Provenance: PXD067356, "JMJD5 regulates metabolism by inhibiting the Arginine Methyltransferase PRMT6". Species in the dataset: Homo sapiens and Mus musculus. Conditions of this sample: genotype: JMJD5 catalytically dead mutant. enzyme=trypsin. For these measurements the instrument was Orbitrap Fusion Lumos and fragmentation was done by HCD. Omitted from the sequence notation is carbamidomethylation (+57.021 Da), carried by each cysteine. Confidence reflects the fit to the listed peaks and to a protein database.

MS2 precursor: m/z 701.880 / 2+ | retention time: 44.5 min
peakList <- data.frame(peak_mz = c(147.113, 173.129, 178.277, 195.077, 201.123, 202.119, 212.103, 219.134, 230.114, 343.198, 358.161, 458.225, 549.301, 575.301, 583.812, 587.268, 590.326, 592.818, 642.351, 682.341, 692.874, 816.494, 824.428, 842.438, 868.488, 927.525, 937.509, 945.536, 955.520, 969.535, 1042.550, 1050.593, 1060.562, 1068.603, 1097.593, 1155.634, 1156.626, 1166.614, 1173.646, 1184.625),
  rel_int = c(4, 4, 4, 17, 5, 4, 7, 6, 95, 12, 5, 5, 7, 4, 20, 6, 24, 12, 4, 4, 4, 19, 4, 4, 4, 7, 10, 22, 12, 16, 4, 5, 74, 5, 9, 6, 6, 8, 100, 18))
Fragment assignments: y2 +LS = 219.134, y5 +RQS = 590.326, y7 +LL = 816.494, y8 +E = 945.536, y9 +D = 1060.562, y10 +I = 1173.646, b2 +TQ = 230.114, b3 +I = 343.198, b4 +D = 458.225, b5 +E = 587.268, b8 +LLR = 969.535, b9 +Q = 1097.593, b9^2 = 549.301, b10 +S = 1184.625, b10^2 = 592.818, y2-18 = 201.123, y8-18 = 927.525, y9-18 = 1042.550, y10-18 = 1155.634, y10-17 = 1156.626, y11-18^2 = 642.351, b2-18 = 212.103, b6-18 = 682.341, b10-18 = 1166.614, b10-18^2 = 583.812, a2 = 202.119, precursor-18^2 = 692.874, internal IDE = 358.161
Candidates, best first:
* TQIDELLRQSLS (confidence 99%)
Theoretical neutral mass: 1401.7464 Da; Matched intensity: 87%; Backbone bonds with an ion: 8 of 11; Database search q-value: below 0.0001; Source protein: TATA element modulatory factor (TMF1, P82094); Species: Homo sapiens; Observed mass: 1401.745 Da; Residues the ladder does not order: T1-Q2, L11-S12